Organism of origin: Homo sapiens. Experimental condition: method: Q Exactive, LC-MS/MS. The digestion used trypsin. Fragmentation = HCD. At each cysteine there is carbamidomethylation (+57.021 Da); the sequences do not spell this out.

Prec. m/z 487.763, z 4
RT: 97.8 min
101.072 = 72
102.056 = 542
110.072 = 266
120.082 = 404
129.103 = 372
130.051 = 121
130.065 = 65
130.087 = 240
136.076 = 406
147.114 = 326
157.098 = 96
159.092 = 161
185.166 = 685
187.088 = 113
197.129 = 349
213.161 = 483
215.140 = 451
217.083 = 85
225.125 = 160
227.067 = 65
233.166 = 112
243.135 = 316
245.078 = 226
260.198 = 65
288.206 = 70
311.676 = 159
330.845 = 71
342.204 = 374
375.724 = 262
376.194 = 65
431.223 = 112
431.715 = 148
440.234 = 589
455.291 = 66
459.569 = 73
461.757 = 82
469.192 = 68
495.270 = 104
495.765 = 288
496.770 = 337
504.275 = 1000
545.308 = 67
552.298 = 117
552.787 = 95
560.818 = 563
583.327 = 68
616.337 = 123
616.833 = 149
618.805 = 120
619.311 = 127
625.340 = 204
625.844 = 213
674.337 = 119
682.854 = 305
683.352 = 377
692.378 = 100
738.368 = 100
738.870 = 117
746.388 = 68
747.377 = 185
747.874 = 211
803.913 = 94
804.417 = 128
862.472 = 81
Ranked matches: {"VLELEDELQESRGFRK": "secure, 99%"}
PTMs: none; Chemical formula: C84H138N24O29; Calculated monoisotopic mass: 1947.0062 Da; Backbone bonds with an ion: 9 of 15; Taxon: Homo sapiens
Fragment ions:
y1 +K 147.114
y6 2+ 375.724
y8 2+ +QE 504.275
y9 2+ +L 560.818
y10 2+ +E 625.340
y11 2+ +D 682.854
y12 2+ +E 747.377
y13 2+ +L 803.913
b2 +VL 213.161
b3 +E 342.204
b4 +L 455.291
y1-H2O 129.103
y1-NH3 130.087
y8-H2O 2+ 495.270
y8-NH3 2+ 495.765
y10-H2O 2+ 616.337
y11-NH3 2+ 674.337
y12-H2O 2+ 738.368
a2 185.166
int(LE-CO) 215.140
int(ES) 217.083
int(LE-H2O) 225.125
int(ED-H2O) 227.067
int(LE) 243.135
int(ED) 245.078
immonium Q 101.072
immonium E 102.056
immonium F 120.082
y10-H2O 2+ 13C 616.833
y10 2+ 13C 625.844
y11 2+ 13C 683.352
y12-H2O 2+ 13C 738.870
y12 2+ 13C 747.874
y13 2+ 13C 804.417